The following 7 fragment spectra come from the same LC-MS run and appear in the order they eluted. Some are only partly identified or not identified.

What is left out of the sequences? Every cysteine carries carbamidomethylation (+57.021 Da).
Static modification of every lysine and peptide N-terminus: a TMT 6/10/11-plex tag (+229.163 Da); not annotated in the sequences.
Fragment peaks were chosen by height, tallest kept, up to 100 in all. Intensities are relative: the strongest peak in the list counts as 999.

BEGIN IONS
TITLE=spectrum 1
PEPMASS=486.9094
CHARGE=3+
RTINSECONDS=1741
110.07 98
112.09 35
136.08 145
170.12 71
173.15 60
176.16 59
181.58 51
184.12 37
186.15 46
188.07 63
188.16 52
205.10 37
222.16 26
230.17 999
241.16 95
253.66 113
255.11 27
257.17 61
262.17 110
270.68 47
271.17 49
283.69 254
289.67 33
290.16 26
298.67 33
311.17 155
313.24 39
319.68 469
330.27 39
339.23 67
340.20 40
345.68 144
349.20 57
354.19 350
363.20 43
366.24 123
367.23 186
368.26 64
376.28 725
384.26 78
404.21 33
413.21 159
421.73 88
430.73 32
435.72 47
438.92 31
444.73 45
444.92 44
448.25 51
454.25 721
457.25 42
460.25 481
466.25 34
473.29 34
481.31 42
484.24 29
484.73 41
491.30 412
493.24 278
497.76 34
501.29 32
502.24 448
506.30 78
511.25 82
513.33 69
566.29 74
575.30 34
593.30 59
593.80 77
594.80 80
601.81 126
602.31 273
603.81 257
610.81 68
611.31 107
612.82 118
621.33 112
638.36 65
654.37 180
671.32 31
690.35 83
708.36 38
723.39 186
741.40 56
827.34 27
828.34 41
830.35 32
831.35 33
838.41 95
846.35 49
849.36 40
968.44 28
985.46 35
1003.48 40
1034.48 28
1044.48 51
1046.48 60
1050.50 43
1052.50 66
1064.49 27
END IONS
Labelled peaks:
mz,ion
376.28,y1
491.30,y2
654.37,y3
367.23,b1
184.12,b1(2+)
262.17,b2(2+)
638.36,b3
319.68,b3(2+)
473.29,y2-18
723.39,y4-98
838.41,y5-98
497.76,y6-98(2+)
506.30,b2-17
253.66,b2-17(2+)
621.33,b3-17
311.17,b3-17(2+)
354.19,b4-98(2+)
435.72,b5-98(2+)
985.46,b6-98
493.24,b6-98(2+)
339.23,a1
454.25,p-98(3+)
110.07,imm(H)
112.09,imm(R-17)
136.08,imm(Y)
230.17,cleaved tag
Shortlist: {"HRDS(ph)YDK": 0.99}

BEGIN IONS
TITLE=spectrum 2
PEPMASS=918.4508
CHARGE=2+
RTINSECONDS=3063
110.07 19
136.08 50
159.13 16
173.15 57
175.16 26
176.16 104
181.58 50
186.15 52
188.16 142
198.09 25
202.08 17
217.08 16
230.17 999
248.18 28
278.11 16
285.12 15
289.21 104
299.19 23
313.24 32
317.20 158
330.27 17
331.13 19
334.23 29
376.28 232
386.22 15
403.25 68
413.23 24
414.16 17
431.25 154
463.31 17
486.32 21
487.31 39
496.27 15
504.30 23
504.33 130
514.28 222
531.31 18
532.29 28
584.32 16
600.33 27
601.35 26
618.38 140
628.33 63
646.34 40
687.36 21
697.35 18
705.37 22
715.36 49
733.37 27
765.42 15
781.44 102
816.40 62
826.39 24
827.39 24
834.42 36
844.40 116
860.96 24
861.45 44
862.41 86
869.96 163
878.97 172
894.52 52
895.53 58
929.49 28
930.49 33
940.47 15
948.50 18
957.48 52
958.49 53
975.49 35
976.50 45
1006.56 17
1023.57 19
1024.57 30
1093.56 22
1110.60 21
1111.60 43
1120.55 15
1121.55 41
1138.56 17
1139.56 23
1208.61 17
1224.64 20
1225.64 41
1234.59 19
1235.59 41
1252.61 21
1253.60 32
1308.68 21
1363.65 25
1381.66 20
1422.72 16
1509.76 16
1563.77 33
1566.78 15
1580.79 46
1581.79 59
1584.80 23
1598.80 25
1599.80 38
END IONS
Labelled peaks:
mz,ion
376.28,y1
504.33,y2
618.38,y3
781.44,y4
894.52,y5
1023.57,y6
317.20,b1
431.25,b2
532.29,b3
646.34,b4
486.32,y2-18
487.31,y2-17
601.35,y3-17
413.23,b2-18
514.28,b3-18
628.33,b4-18
715.36,b5-98
844.40,b6-98
957.48,b7-98
1120.55,b8-98
1234.59,b9-98
289.21,a1
403.25,a2
504.30,a3
136.08,imm(Y)
230.17,cleaved tag
895.53,y5 13C
958.49,b7-98 13C
Shortlist: {"SNTNS(ph)ELYNQK": 0.60, "SNT(ph)NSELYNQK": 0.40}
Positional isomers that this scan does not fully resolve.

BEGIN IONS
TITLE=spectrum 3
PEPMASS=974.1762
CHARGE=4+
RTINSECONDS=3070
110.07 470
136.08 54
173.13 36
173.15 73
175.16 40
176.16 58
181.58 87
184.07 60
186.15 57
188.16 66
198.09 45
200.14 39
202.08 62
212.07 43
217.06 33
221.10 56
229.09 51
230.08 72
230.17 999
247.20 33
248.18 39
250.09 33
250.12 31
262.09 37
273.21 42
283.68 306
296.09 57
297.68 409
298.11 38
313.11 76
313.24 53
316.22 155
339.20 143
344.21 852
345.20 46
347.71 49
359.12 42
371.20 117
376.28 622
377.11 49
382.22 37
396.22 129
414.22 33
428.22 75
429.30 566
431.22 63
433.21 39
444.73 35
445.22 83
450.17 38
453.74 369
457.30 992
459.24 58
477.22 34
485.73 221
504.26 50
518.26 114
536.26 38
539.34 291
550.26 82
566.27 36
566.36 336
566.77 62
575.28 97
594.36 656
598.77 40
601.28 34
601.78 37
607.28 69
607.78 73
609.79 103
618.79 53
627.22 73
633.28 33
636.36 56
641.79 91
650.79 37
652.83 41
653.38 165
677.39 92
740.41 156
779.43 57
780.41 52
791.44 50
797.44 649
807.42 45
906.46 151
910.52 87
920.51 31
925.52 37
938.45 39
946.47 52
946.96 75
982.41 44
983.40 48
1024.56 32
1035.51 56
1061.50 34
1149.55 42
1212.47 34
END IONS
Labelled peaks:
mz,ion
376.28,y1
539.34,y2
653.38,y3
740.41,y4
797.44,y5
910.52,y6
1024.56,y7
344.21,b1
457.30,b2
594.36,b3
297.68,b3(2+)
371.20,b4(2+)
428.22,b5(2+)
485.73,b6(2+)
550.26,b7(2+)
607.28,b8(2+)
650.79,b9(2+)
636.36,y3-17
779.43,y5-18
780.41,y5-17
946.47,y15-98(2+)
677.39,b4-64
791.44,b5-64
906.46,b6-64
477.22,b6-17(2+)
1035.51,b7-64
1149.55,b8-64
598.77,b8-17(2+)
641.79,b9-18(2+)
316.22,a1
429.30,a2
566.36,a3
184.07,internal NS-18
202.08,internal NS
229.09,internal NN
230.08,internal ND
262.09,internal M(ox)N
359.12,internal NDE
377.11,internal M(ox)ND
110.07,imm(H)
136.08,imm(Y)
230.17,cleaved tag
607.78,b8(2+) 13C
946.96,y15-98(2+) 13C
Shortlist: {"NIHM(ox)NDENSLM(ox)DNDGERNNS(ph)NNNIGSNYK": 0.70, "NIHM(ox)NDENS(ph)LM(ox)DNDGERNNSNNNIGSNYK": 0.30}
Positional isomers that this scan does not fully resolve.

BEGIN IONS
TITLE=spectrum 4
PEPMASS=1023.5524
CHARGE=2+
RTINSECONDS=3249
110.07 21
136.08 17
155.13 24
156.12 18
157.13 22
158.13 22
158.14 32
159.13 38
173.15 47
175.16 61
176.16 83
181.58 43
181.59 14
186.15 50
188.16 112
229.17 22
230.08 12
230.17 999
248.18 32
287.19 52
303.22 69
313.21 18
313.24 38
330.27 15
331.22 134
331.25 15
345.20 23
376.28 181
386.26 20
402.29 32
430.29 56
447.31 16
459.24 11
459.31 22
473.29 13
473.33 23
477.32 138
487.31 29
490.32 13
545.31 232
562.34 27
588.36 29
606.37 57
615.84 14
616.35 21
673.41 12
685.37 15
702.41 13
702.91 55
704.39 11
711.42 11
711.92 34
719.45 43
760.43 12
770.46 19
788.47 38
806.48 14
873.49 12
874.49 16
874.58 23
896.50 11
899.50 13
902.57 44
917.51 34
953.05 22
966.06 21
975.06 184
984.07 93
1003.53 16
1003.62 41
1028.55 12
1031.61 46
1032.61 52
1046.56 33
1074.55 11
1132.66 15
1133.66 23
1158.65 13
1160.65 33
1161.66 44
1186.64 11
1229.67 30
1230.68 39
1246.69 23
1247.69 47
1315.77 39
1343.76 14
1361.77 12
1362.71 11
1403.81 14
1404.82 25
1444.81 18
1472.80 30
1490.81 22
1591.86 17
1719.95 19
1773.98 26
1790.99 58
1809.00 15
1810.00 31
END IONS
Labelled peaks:
mz,ion
376.28,y1
477.32,y2
606.37,y3
719.45,y4
331.22,b1
430.29,b2
545.31,b3
902.57,b4
1031.61,b5
1160.65,b6
459.31,y2-18
588.36,y3-18
788.47,y5-98
917.51,y6-98
1046.56,y7-98
1403.81,y8-98
1229.67,b7-98
303.22,a1
402.29,a2
874.58,a4
1003.62,a5
1132.66,a6
616.35,internal KEE
230.17,cleaved tag
1032.61,b5 13C
1161.66,b6 13C
1230.68,b7-98 13C
Shortlist: {"TVDKEES(ph)IETK": 0.99}

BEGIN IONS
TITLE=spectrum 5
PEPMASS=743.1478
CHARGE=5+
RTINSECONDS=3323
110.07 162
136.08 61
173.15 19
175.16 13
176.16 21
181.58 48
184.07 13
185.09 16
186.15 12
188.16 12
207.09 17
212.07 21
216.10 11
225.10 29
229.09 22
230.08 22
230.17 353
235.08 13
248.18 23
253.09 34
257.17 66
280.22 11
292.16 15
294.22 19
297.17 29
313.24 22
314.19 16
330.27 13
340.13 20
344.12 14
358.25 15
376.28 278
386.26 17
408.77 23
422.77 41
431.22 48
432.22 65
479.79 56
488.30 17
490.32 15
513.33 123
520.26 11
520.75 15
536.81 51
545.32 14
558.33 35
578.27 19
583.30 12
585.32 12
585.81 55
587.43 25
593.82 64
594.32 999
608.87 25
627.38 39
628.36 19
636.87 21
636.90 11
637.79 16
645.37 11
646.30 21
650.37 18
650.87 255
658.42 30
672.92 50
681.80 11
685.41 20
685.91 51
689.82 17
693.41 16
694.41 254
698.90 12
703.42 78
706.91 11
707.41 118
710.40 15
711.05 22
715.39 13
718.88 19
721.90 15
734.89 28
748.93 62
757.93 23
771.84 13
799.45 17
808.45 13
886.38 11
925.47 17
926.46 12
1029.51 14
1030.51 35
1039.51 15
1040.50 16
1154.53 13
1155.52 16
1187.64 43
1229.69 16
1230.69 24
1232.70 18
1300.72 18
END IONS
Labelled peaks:
mz,ion
376.28,y1
513.33,y2
257.17,y2(2+)
627.38,y3
314.19,y3(2+)
587.43,b1
294.22,b1(2+)
358.25,b2(2+)
422.77,b3(2+)
479.79,b4(2+)
536.81,b5(2+)
1187.64,b6
594.32,b6(2+)
1300.72,b7
650.87,b7(2+)
707.41,b8(2+)
757.93,b9(2+)
808.45,b10(2+)
925.47,y6-98
1039.51,y7-98
520.26,y7-98(2+)
1154.53,y8-98
646.30,y9-98(2+)
689.82,y10-98(2+)
585.32,b6-18(2+)
585.81,b6-17(2+)
698.90,b8-17(2+)
748.93,b9-18(2+)
799.45,b10-18(2+)
207.09,internal SH-18
216.10,internal TN
225.10,internal SH
229.09,internal NN
230.08,internal ND
253.09,internal HD
340.13,internal SHD
344.12,internal NND
110.07,imm(H)
136.08,imm(Y)
230.17,cleaved tag
Shortlist: {"KQENNDILTTNNNDYSHDNS(ph)NDNHK": 0.85, "KQENNDILTTNNNDY(ph)SHDNSNDNHK": 0.05}
Positional isomers that this scan does not fully resolve.

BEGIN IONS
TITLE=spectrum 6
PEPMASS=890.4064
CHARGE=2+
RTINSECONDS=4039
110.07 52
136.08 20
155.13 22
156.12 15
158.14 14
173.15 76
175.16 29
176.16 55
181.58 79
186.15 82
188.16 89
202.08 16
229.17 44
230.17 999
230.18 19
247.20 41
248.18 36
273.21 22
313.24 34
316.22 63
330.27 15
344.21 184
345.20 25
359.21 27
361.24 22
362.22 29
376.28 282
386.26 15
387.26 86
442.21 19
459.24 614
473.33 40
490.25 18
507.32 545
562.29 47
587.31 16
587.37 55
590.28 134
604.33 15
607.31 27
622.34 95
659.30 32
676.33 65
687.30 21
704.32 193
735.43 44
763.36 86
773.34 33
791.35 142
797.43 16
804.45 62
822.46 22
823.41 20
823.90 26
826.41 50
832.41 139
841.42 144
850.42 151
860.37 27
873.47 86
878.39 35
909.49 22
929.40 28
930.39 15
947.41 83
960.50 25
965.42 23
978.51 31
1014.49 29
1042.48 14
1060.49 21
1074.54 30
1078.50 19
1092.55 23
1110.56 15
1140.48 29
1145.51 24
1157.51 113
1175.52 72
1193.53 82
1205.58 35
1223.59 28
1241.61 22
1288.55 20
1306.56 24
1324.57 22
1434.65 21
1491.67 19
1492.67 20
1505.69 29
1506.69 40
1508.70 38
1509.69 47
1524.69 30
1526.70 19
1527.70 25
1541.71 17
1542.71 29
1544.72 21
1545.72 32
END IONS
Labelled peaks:
mz,ion
376.28,y1
507.32,y2
622.34,y3
735.43,y4
344.21,b1
459.24,b2
590.28,b3
704.32,b4
791.35,b5
878.39,b6
604.33,y3-18
804.45,y5-98
978.51,y7-98
1092.55,y8-98
1223.59,y9-98
442.21,b2-17
687.30,b4-17
773.34,b5-18
860.37,b6-18
947.41,b7-98
1060.49,b8-98
1175.52,b9-98
1306.56,b10-98
316.22,a1
562.29,a3
676.33,a4
763.36,a5
841.42,p-98(2+)
202.08,internal NS
230.17,cleaved tag
Shortlist: {"NDMNSSS(ph)LDMK": 0.85, "NDMNSS(ph)SLDMK": 0.10, "NDMNS(ph)SSLDMK": 0.05}
Positional isomers that this scan does not fully resolve.

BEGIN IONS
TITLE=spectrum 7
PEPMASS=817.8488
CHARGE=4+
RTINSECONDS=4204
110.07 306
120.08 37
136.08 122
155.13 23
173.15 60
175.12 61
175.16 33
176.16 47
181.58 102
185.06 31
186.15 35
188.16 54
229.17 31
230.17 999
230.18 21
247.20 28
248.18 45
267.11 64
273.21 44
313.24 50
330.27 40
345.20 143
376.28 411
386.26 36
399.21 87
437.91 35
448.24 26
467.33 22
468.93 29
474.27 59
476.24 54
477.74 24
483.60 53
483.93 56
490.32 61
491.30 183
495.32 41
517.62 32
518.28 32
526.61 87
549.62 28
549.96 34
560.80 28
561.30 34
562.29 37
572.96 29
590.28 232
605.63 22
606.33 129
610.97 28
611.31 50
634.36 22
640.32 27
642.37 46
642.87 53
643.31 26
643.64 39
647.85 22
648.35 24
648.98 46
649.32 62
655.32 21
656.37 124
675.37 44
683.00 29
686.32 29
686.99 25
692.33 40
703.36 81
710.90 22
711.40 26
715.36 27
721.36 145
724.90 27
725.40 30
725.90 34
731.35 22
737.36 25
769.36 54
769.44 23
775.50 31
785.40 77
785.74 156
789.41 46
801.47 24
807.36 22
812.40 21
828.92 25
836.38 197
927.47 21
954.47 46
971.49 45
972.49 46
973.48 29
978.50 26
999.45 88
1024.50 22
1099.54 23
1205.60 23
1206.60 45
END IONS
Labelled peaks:
mz,ion
376.28,y1
491.30,y2
606.33,y3
721.36,y4
836.38,y5
999.45,y6
345.20,b1
476.24,b2
590.28,b3
703.36,b4
954.47,b6
477.74,b6(2+)
656.37,b7(2+)
437.91,b7(3+)
724.90,b8(2+)
483.60,b8(3+)
789.41,b9(2+)
526.61,b9(3+)
647.85,b7-17(2+)
448.24,a2
562.29,a3
675.37,a4
267.11,internal HE
467.33,internal HK-28
495.32,internal HK
110.07,imm(H)
136.08,imm(Y)
230.17,cleaved tag
483.93,b8(3+) 13C
648.35,b7-17(2+) 13C
725.40,b8(2+) 13C
725.90,b8(2+) 13C2
Shortlist: {"DMNINHKHES(ph)S(ph)DNEYDDDDK": 0.95}

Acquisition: The sample under study is from Plasmodium falciparum 3D7. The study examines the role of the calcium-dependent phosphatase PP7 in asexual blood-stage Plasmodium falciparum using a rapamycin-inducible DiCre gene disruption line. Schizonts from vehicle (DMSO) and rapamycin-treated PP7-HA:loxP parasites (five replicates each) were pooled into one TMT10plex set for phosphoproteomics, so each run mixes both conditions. Sample conditions: strain: 3D7 DiCre PP7-HA:loxP; material: schizonts (saponin-lysed parasite pellet); medium: RPMI 1640 with Albumax II in human erythrocytes; extract: SMOAC phosphopeptide enrichment, basic reversed-phase fractionation; tmt channels: vehicle (DMSO) vs rapamycin-induced PP7 disruption, 5 each; fraction: fraction 4. The peptides result from digestion with trypsin. Acquisition: HCD on Orbitrap Eclipse.